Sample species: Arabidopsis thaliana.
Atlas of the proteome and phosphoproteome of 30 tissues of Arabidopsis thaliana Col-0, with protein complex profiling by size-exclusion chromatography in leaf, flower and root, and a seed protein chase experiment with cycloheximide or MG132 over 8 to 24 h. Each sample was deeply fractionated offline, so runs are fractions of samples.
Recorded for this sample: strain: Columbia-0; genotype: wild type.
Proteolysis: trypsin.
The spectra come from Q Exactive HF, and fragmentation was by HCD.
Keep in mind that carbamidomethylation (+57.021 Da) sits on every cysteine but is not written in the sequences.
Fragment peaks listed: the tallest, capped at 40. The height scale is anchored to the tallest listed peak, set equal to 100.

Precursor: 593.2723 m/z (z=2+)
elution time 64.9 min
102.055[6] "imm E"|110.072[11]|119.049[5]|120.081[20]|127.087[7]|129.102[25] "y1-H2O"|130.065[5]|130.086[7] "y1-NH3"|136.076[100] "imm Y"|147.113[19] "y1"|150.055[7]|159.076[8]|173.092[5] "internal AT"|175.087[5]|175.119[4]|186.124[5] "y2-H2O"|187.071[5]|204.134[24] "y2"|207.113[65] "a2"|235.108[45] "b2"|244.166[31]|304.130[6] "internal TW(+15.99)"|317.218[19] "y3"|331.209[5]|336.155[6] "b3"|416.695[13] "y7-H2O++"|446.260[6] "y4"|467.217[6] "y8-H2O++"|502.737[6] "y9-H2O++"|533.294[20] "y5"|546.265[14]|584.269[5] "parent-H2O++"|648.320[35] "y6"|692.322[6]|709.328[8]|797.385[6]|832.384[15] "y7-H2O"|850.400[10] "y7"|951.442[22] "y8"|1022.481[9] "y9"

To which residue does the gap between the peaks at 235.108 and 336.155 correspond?
The residue mass of threonine (T) is 101.048, which matches the gap of 101.047.

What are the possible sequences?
{"YATW(+15.99)DSELGK": "90%"}

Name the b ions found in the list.
b2 and b3.

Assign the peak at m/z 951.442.
The ion observed at m/z 951.442 is y8. It represents the last 8 residues (TWDSELGK), charge 1+.

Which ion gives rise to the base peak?
Ion: imm Y. m/z: 136.076. Corresponds to the immonium ion of tyrosine.